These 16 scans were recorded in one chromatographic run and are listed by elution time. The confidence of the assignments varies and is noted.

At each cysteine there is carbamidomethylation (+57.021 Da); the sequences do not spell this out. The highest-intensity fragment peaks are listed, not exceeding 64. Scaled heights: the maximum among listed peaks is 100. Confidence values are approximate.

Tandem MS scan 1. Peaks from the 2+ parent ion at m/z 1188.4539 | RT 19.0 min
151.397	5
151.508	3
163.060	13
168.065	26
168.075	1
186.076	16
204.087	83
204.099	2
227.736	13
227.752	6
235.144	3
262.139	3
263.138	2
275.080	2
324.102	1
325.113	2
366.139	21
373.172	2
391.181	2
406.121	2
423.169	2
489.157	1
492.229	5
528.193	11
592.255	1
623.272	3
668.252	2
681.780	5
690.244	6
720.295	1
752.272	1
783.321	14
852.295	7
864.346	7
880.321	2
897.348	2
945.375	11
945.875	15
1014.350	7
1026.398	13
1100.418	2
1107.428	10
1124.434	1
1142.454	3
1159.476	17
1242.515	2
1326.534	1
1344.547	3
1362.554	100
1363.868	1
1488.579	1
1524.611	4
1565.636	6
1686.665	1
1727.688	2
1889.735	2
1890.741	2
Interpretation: VYCN(HexNAc2Hex5)MTEDK (good)
Elemental formula: C93H150N14O53S2
Explained intensity: 79%
Observed mass: 2374.893 Da
Peak identities:
1362.554  Y1
204.087  HexNAc oxonium
168.065  HexNAc-2H2O oxonium
366.139  HexHexNAc oxonium
1159.476  Y0
186.076  HexNAc-H2O oxonium
945.875  Y4^2+i
783.321  Y2^2
1026.398  Y5^2
528.193  Hex2HexNAc oxonium
945.375  Y4^2
864.346  Y3^2
1565.636  Y2
681.780  Y1^2
492.229  y_4
623.272  y_5
262.139  y_2
235.144  a_2
263.138  b_2
275.080  internal CN
1890.741  Y4+i
668.252  b_5
423.169  b_3
897.348  y_7
373.172  y_3-18
1727.688  Y3
1889.735  Y4
391.181  y_3
406.121  internal CNM
324.102  internal YC
752.272  b_6-17

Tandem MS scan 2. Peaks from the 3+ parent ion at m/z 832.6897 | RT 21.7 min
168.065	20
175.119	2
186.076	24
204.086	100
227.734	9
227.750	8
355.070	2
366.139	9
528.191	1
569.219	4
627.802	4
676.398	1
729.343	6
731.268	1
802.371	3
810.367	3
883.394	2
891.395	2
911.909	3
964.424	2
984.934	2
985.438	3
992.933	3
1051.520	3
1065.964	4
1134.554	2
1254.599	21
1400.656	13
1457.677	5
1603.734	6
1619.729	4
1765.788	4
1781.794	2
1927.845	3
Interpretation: TCN(HexNAc4Hex3Fuc1)SSLTLR (good)
Elemental formula: C97H166N18O55S
Explained intensity: 82%
Observed mass: 2495.047 Da
Peak identities:
204.086  HexNAc oxonium
186.076  HexNAc-H2O oxonium
1254.599  Y1
168.065  HexNAc-2H2O oxonium
1400.656  Y1+Fuc
366.139  HexHexNAc oxonium
729.343  Y2^2
1603.734  Y2+Fuc
1457.677  Y2
1619.729  Y3
627.802  Y1^2
1051.520  Y0
810.367  Y3^2
802.371  Y2+Fuc^2
175.119  y_1
891.395  Y4^2
1781.794  Y4
528.191  Hex2HexNAc oxonium
676.398  y_6

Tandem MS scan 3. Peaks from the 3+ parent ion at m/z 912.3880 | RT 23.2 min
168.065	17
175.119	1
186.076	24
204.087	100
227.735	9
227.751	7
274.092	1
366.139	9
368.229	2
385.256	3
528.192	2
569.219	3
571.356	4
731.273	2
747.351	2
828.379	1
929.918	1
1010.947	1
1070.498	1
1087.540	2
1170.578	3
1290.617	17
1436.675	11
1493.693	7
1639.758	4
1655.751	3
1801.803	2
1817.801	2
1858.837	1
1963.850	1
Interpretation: DN(HexNAc5Hex3Fuc1)ATDSVPLR (good)
Elemental formula: C108H179N19O62
Explained intensity: 87%
Observed mass: 2734.142 Da
Peak identities:
204.087  HexNAc oxonium
186.076  HexNAc-H2O oxonium
168.065  HexNAc-2H2O oxonium
1290.617  Y1
1436.675  Y1+Fuc
366.139  HexHexNAc oxonium
1493.693  Y2
1639.758  Y2+Fuc
571.356  y_5
1655.751  Y3
385.256  y_3
747.351  Y2^2
1817.801  Y4
528.192  Hex2HexNAc oxonium
1087.540  Y0
368.229  y_3-17
175.119  y_1
828.379  Y3^2

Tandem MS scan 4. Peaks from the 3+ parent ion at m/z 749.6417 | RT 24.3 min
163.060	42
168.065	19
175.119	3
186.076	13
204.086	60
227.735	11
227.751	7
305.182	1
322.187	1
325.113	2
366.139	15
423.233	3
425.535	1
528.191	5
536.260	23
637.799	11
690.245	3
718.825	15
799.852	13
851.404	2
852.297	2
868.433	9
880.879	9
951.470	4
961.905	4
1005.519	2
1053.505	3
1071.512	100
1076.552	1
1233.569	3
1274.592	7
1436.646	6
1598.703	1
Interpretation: MSN(HexNAc2Hex6)ITFR (good)
Elemental formula: C89H147N13O51S
Explained intensity: 79%
Observed mass: 2245.903 Da
Peak identities:
1071.512  Y1
204.086  HexNAc oxonium
536.260  Y1^2
168.065  HexNAc-2H2O oxonium
366.139  HexHexNAc oxonium
718.825  Y3^2
799.852  Y4^2
186.076  HexNAc-H2O oxonium
637.799  Y2^2
880.879  Y5^2
868.433  Y0
1274.592  Y2
1436.646  Y3
528.191  Hex2HexNAc oxonium
423.233  y_3
175.119  y_1
322.187  y_2
1598.703  Y4
425.535  Y2^3

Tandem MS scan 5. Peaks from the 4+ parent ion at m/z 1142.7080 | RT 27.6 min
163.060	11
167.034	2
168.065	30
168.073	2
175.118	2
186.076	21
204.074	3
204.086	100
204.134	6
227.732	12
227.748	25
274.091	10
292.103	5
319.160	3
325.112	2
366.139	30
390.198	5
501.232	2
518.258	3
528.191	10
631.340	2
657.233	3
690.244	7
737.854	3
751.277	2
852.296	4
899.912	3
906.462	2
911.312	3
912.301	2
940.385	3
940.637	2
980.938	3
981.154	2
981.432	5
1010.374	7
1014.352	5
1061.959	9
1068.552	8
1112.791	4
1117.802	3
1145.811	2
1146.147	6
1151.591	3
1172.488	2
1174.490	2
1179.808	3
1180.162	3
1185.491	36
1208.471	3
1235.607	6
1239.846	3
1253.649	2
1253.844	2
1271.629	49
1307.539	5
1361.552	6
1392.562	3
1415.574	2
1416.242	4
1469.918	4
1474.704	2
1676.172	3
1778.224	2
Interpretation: MGCQHHCVPTPSGPTCYCNNSFQLQADGK carrying about 1216 Da of N-glycan of unsettled composition (good)
Observed mass: 4566.803 Da
Peak identities:
204.086  HexNAc oxonium
1185.491  Y1^3
366.139  HexHexNAc oxonium
168.065  HexNAc-2H2O oxonium
186.076  HexNAc-H2O oxonium
528.191  Hex2HexNAc oxonium
1010.374  b_8
204.134  y_2
390.198  y_4
1676.172  Y0^2
911.312  b_7
319.160  y_3
1117.802  Y0^3
1392.562  b_12
1208.471  b_10
518.258  y_5
751.277  b_6
631.340  y_6
906.462  y_8
501.232  y_5-17

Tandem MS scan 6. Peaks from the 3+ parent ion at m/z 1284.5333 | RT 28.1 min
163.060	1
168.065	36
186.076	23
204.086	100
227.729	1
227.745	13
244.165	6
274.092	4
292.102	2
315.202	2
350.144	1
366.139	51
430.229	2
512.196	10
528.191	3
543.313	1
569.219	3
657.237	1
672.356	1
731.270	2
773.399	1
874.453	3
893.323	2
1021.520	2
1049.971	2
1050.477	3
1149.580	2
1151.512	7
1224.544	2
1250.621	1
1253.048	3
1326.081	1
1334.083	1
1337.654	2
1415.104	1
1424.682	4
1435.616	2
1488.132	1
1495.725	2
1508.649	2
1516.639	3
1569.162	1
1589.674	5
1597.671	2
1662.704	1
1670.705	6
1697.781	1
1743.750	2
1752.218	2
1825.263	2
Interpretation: GTNESDASSTQFTTEIDAPK, glycosylated (about 1753 Da of glycan, composition uncertain) (good)
Observed mass: 3850.578 Da
Peak identities:
204.086  HexNAc oxonium
366.139  HexHexNAc oxonium
168.065  HexNAc-2H2O oxonium
186.076  HexNAc-H2O oxonium
512.196  HexHexNAcFuc oxonium
1151.512  Y1^2
244.165  y_2
1424.682  y_13
874.453  y_8
1253.048  Y2^2
1050.477  Y0^2+i
528.191  Hex2HexNAc oxonium
1224.544  Y1+Fuc^2
315.202  y_3
430.229  y_4
1021.520  y_9
1337.654  y_12
1495.725  y_14
1149.580  y_10
1049.971  Y0^2
1326.081  Y2+Fuc^2
543.313  y_5
657.237  b_7-18
1697.781  y_16
1415.104  Y4^2
1334.083  Y3^2
1250.621  y_11
773.399  y_7
672.356  y_6

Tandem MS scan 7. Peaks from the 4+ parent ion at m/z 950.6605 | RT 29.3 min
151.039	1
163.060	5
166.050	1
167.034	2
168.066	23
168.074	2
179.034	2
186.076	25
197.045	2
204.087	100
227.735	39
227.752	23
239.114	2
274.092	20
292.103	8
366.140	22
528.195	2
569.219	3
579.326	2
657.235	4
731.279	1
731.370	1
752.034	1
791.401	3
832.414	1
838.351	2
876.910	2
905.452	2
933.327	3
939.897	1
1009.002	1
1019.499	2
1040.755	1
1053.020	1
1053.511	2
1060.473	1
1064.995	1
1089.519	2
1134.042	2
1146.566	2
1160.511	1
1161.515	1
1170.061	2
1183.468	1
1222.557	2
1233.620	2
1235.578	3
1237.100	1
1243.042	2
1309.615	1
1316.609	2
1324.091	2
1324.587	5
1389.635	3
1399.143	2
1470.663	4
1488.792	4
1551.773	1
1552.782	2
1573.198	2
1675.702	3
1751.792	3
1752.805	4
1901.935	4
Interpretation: THNLTNLNPDLQYR carrying about 2101 Da of N-glycan of unsettled composition (good)
Observed mass: 3798.613 Da
Peak identities:
204.087  HexNAc oxonium
186.076  HexNAc-H2O oxonium
168.066  HexNAc-2H2O oxonium
366.140  HexHexNAc oxonium
274.092  NeuAc-H2O oxonium
292.103  NeuAc oxonium
657.235  HexHexNAcNeuAc oxonium
1901.935  Y1
791.401  y_6
528.195  Hex2HexNAc oxonium
905.452  y_7
168.074  b_3-18^2
1134.042  Y3^2
1233.620  b_11
239.114  b_2
579.326  y_4
1053.020  Y2^2

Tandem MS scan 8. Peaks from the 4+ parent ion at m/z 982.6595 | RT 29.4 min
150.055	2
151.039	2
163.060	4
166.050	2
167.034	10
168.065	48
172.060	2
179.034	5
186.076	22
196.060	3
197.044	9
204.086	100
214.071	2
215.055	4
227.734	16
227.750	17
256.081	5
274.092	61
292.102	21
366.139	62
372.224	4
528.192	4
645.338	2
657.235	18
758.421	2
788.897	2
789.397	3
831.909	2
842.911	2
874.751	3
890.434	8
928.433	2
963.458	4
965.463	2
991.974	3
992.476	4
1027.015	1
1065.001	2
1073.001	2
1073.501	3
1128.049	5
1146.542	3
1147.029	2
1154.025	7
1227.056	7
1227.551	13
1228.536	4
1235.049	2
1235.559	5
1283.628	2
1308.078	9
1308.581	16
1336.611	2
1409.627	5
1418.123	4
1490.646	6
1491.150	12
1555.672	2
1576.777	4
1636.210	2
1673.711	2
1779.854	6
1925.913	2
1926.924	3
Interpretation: KN(HexNAc4Hex5Fuc1NeuAc2)STLCDLCIGPAK (good)
Elemental formula: C155H259N25O87S2
Explained intensity: 68%
Observed mass: 3926.609 Da
Peak identities:
204.086  HexNAc oxonium
366.139  HexHexNAc oxonium
274.092  NeuAc-H2O oxonium
168.065  HexNAc-2H2O oxonium
186.076  HexNAc-H2O oxonium
292.102  NeuAc oxonium
657.235  HexHexNAcNeuAc oxonium
890.434  Y1^2
1154.025  Y4^2
1779.854  Y1
1235.559  Y5^2+i
528.192  Hex2HexNAc oxonium
1576.777  Y0
963.458  Y1+Fuc^2
992.476  Y2^2+i
372.224  y_4
789.397  Y0^2+i
1073.501  Y3^2+i
1926.924  Y1+Fuc+i
991.974  Y2^2
758.421  y_7
1235.049  Y5^2
1925.913  Y1+Fuc
788.897  Y0^2
1065.001  Y2+Fuc^2
645.338  y_6
1073.001  Y3^2

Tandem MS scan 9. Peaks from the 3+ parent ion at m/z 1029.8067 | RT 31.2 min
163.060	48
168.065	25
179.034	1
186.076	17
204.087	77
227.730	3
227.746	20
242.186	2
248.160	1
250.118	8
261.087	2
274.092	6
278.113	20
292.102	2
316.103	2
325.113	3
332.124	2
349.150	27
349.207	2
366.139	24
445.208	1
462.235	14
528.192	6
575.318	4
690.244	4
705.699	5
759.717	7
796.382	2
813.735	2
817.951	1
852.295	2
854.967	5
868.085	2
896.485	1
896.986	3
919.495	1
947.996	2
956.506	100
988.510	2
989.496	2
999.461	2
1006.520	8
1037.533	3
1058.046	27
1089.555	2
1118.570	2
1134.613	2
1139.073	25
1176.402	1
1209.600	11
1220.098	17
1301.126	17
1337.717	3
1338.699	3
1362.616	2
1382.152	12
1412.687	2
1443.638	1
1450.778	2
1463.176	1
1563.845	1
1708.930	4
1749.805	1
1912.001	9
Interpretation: NYAIIKPIGFNETTK carrying about 1378 Da of N-glycan of unsettled composition (good)
Observed mass: 3086.398 Da
Peak identities:
956.506  Y1^2
204.087  HexNAc oxonium
1058.046  Y2^2
349.150  b_3
1139.073  Y3^2
168.065  HexNAc-2H2O oxonium
366.139  HexHexNAc oxonium
278.113  b_2
1220.098  Y4^2
186.076  HexNAc-H2O oxonium
1301.126  Y5^2
462.235  b_4
1912.001  Y1
250.118  a_2
1006.520  y_9
759.717  Y3^3
528.192  Hex2HexNAc oxonium
854.967  Y0^2
705.699  Y2^3
575.318  b_5
1708.930  Y0
989.496  y_9-17
349.207  y_3
813.735  Y4^3
1134.613  y_10
242.186  internal IK
261.087  b_2-17
796.382  y_7
332.124  b_3-17
988.510  y_9-18
248.160  y_2
445.208  b_4-17

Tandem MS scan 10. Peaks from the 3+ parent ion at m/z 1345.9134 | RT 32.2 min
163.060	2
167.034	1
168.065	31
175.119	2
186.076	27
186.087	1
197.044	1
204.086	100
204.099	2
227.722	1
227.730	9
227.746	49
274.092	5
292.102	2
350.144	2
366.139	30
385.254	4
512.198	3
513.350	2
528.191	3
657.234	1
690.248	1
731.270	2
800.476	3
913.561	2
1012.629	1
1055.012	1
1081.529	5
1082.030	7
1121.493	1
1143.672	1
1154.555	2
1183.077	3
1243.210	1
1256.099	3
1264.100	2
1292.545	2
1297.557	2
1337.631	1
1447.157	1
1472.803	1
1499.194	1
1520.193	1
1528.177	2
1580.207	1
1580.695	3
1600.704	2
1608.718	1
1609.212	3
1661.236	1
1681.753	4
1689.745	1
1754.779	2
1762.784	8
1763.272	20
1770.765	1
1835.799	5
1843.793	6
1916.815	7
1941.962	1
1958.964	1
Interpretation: GEGNETNNMVITWKPLR, glycosylated (about 2077 Da of glycan, composition uncertain) (good)
Observed mass: 4034.718 Da
Peak identities:
204.086  HexNAc oxonium
168.065  HexNAc-2H2O oxonium
366.139  HexHexNAc oxonium
186.076  HexNAc-H2O oxonium
1082.030  Y1^2+i
1081.529  Y1^2
385.254  y_3
1183.077  Y2^2
512.198  HexHexNAcFuc oxonium
528.191  Hex2HexNAc oxonium
1256.099  Y2+Fuc^2
800.476  y_6
1154.555  Y1+Fuc^2
1264.100  Y3^2
913.561  y_7
513.350  y_4
175.119  y_1
1012.629  y_8
1958.964  Y0
1472.803  y_12
1143.672  y_9

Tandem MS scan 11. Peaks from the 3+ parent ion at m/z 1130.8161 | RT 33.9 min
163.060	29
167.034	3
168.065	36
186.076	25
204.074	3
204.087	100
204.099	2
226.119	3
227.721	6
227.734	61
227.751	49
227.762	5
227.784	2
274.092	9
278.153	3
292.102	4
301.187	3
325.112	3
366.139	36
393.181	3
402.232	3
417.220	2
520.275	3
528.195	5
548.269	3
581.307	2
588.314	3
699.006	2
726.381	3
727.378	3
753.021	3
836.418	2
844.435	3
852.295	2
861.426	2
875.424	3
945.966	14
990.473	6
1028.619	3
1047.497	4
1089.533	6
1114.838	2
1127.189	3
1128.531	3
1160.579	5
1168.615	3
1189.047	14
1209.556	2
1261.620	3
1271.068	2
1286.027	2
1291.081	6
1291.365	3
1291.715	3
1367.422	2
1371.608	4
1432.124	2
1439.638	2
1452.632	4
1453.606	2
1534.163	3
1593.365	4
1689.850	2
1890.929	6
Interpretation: AINQTAVECIWTGPK, glycosylated (about 1703 Da of glycan, composition uncertain) (good)
Observed mass: 3389.426 Da
Peak identities:
204.087  HexNAc oxonium
168.065  HexNAc-2H2O oxonium
366.139  HexHexNAc oxonium
186.076  HexNAc-H2O oxonium
945.966  Y1^2
990.473  y_8
1089.533  y_9
1890.929  Y1
528.195  Hex2HexNAc oxonium
1160.579  y_10
1047.497  Y2^2
1261.620  y_11
588.314  y_5
301.187  y_3
1128.531  Y3^2
844.435  Y0^2
402.232  y_4
861.426  y_7
1209.556  Y4^2
581.307  b_6-18

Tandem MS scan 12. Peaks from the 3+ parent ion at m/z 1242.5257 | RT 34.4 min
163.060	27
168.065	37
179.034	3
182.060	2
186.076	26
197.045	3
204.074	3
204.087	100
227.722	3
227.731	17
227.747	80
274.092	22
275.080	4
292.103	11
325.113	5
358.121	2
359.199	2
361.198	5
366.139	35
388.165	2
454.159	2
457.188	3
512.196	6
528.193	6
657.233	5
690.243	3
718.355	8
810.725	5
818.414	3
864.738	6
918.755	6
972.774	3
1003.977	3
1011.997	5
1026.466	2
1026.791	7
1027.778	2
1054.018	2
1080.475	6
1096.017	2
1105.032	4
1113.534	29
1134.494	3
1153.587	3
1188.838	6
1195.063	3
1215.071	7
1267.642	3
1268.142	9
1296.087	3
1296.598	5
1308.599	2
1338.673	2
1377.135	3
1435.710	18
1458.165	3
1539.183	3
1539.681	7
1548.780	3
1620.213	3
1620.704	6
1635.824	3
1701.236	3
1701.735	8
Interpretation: CNISLPGEHNANLIEWR plus an N-glycan near 1703 Da; its composition is open (good)
Observed mass: 3724.555 Da
Peak identities:
204.087  HexNAc oxonium
168.065  HexNAc-2H2O oxonium
366.139  HexHexNAc oxonium
1113.534  Y1^2
186.076  HexNAc-H2O oxonium
1435.710  y_12
718.355  y_12^2
1215.071  Y2^2
528.193  Hex2HexNAc oxonium
1296.598  Y3^2+i
1011.997  Y0^2
361.198  y_2
275.080  b_2
1635.824  y_14
1377.135  Y4^2
1548.780  y_13
1458.165  Y5^2
1296.087  Y3^2
818.414  y_14^2
457.188  b_4-18
388.165  b_3

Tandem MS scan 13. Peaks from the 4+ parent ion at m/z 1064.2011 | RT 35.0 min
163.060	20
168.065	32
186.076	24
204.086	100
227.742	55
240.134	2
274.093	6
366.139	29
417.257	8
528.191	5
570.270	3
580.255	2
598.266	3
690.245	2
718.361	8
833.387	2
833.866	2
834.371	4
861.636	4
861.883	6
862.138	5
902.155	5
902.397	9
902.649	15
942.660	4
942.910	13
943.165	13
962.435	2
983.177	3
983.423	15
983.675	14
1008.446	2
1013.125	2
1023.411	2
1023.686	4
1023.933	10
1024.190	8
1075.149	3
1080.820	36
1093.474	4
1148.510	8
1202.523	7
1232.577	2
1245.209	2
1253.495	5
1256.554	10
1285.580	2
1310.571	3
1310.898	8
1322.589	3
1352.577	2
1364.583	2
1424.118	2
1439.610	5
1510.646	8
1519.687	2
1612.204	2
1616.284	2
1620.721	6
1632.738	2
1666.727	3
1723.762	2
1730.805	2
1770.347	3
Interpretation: none found
Observed mass: 4252.775 Da

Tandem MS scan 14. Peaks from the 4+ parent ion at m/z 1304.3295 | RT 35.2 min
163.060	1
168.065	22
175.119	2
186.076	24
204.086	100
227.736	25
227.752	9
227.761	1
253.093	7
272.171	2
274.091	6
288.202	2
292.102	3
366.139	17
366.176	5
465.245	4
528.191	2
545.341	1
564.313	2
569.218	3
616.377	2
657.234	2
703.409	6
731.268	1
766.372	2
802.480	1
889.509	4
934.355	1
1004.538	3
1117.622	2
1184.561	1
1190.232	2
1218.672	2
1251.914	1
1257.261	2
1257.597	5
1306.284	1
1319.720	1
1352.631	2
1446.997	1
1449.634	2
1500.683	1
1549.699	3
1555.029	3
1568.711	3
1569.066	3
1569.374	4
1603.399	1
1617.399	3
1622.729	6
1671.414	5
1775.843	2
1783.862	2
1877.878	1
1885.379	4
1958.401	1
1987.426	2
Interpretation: DHLVVSDVKDEDGGTYTCAANTTLDSVSASAVLR with an N-glycan of about 1648 Da, composition not settled (good)
Observed mass: 5213.289 Da
Peak identities:
204.086  HexNAc oxonium
186.076  HexNAc-H2O oxonium
168.065  HexNAc-2H2O oxonium
366.139  HexHexNAc oxonium
253.093  b_2
703.409  y_7
366.176  b_3
1257.597  Y1^3+i
1885.379  Y1^2
889.509  y_9
465.245  b_4
1004.538  y_10
1549.699  b_15-18
175.119  y_1
1117.622  y_11
528.191  Hex2HexNAc oxonium
1783.862  Y0^2
1257.261  Y1^3
1218.672  y_12
288.202  y_2
1352.631  b_12
564.313  b_5
616.377  y_6
766.372  b_7
545.341  y_5
1958.401  Y1+Fuc^2
802.480  y_8
1319.720  y_13

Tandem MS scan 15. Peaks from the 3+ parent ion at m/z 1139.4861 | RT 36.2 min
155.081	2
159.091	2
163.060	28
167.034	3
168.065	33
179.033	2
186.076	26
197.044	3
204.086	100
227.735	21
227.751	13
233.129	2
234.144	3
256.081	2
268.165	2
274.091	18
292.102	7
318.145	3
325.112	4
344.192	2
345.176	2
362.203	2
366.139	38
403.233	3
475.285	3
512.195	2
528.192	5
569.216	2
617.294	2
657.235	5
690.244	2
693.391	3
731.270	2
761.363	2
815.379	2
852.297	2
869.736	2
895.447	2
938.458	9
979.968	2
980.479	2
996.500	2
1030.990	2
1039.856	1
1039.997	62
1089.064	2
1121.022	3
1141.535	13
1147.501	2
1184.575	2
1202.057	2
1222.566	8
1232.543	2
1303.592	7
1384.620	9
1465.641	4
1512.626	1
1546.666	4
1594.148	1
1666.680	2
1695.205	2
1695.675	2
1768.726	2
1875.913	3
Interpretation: YPGIFNSTTSDAFLQSK with an N-glycan of about 1541 Da, composition not settled (good)
Observed mass: 3415.436 Da
Peak identities:
204.086  HexNAc oxonium
1039.997  Y1^2
366.139  HexHexNAc oxonium
168.065  HexNAc-2H2O oxonium
186.076  HexNAc-H2O oxonium
1141.535  Y2^2
938.458  Y0^2
1222.566  Y3^2
1303.592  Y4^2
528.192  Hex2HexNAc oxonium
318.145  b_3
234.144  y_2
475.285  y_4
693.391  y_6
1875.913  Y0
362.203  y_3
1184.575  y_11
815.379  Y3^3
268.165  internal PGI
155.081  internal PG
895.447  y_8
761.363  b_7-18
996.500  y_9
344.192  y_3-18
233.129  a_2
345.176  y_3-17

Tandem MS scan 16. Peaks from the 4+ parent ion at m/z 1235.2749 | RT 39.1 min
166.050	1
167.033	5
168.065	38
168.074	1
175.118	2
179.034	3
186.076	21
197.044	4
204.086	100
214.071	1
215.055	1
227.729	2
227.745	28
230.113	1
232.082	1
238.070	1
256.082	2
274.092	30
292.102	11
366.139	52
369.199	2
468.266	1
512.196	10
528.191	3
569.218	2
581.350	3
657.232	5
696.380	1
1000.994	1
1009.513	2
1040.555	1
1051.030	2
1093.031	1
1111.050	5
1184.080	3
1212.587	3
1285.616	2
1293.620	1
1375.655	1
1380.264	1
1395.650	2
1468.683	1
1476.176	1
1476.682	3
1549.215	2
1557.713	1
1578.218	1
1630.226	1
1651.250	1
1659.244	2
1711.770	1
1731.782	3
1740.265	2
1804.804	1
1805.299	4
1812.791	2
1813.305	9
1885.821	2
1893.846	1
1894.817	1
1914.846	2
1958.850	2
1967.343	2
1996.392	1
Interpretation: TQLTCFLN(HexNAc6Hex6Fuc1NeuAc2)SSGIDIVGHR isolated at M+1 (good)
Elemental formula: C198H322N34O108S
Explained intensity: 73%
Observed mass: 4937.070 Da (M+1 peak)
Peak identities:
204.086  HexNAc oxonium
366.139  HexHexNAc oxonium
168.065  HexNAc-2H2O oxonium
274.092  NeuAc-H2O oxonium
186.076  HexNAc-H2O oxonium
292.102  NeuAc oxonium
512.196  HexHexNAcFuc oxonium
657.232  HexHexNAcNeuAc oxonium
1111.050  Y1^2
1212.587  Y2^2
1184.080  Y1+Fuc^2
581.350  y_5
528.191  Hex2HexNAc oxonium
175.118  y_1
1009.513  Y0^2
1285.616  Y2+Fuc^2
369.199  y_3
230.113  b_2
1040.555  y_10
1293.620  Y3^2
696.380  y_6
468.266  y_4

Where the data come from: Proteolysis: trypsin. Fragmentation = HCD.